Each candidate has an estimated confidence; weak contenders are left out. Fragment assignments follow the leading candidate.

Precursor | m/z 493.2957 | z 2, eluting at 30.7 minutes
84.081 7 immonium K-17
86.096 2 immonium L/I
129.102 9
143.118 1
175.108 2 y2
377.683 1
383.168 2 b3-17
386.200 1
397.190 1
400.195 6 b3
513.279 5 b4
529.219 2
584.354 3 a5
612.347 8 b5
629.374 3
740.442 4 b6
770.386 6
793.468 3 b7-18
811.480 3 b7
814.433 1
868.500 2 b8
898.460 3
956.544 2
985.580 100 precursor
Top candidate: RQDLVKAGV
Estimated probability: 0.99
Theoretical neutral mass: 984.5716 Da | Cleavages seen: 6 of 8 | Species: Homo sapiens | Residues the ladder does not order: R1-D3

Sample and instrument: Sample from Homo sapiens. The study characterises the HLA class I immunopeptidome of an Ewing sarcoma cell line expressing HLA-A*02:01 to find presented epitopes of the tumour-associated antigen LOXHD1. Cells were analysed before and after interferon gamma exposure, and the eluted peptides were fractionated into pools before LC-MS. A protease was not used on the sample before the peptides were measured. Tandem mass spectra were obtained on Orbitrap Fusion.